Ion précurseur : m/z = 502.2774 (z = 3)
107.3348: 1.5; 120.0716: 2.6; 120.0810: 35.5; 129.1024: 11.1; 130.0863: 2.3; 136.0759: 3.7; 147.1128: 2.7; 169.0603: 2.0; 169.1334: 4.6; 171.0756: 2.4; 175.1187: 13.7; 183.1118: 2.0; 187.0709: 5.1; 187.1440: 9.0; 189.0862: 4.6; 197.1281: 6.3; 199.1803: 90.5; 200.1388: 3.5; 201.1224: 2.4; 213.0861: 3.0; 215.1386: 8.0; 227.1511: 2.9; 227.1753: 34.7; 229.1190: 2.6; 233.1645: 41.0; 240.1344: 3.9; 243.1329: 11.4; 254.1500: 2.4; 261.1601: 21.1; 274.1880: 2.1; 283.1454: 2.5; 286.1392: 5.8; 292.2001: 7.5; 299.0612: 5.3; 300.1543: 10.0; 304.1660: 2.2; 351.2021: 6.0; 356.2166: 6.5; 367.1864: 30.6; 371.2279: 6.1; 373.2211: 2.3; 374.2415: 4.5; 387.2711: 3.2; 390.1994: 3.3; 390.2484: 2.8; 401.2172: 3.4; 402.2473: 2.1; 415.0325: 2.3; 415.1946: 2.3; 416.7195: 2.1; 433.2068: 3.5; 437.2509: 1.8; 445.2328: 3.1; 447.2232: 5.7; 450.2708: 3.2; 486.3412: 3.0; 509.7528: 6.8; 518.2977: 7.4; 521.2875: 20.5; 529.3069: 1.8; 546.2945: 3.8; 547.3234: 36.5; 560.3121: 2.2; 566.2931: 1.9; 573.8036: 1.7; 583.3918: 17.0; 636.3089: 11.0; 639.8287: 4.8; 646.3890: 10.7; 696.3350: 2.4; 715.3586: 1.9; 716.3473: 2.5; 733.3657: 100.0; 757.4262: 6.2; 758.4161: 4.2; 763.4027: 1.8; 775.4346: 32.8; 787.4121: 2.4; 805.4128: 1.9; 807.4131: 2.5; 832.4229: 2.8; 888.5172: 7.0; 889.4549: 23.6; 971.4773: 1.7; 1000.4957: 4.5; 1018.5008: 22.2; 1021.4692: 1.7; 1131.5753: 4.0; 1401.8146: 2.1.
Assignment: IIFLEGVPDMSKR, 99%
Calculated monoisotopic mass: 1503.8119 Da
Precursor error: -1.0 ppm
Share of listed intensity explained: 67%
Bond coverage: 10 of 12
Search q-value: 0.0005
Residues whose order the peaks leave open: S11-K12
Peak assignments: y6 (733.3657) | a2 (199.1803) | int. IF-CO (233.1645) | immonium F (120.0810) | b2 (227.1753) | y6++ (367.1864) | y8 (889.4549) | y9 (1018.5008) | int. IF (261.1601) | y4 (521.2875) | y1 (175.1187) | int. LE (243.1329) | y5 (636.3089) | int. LEG (300.1543) | int. LE-CO (215.1386) | y9++ (509.7528) | int. VP (197.1281) | int. EGV (286.1392) | int. FLEG (447.2232) | int. EG (187.0709) | y11++ (639.8287) | int. VP-CO (169.1334) | b3 (374.2415) | y9-H2O (1000.4957) | y10 (1131.5753) | int. FLE (390.1994) | y8++ (445.2328) | int. PD (213.0861) | y7 (832.4229) | y3 (390.2484) | y6-NH3 (716.3473) | int. GVP (254.1500) | y3-NH3 (373.2211) | y7++ (416.7195) | int. EG-H2O (169.0603) | y10++ (566.2931) | y6-H2O (715.3586)
Further peaks fit a co-eluting peptide: FKEEGLTLPVLVR/3 at m/z 500.96, with y2 (274.1880) | y3 (387.2711) | y4 (486.3412) | y5 (583.3918) | b7 (805.4128)

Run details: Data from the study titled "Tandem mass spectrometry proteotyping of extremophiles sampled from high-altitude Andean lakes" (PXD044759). The protein sample was treated with trypsin for digestion. The data come from Q Exactive HF.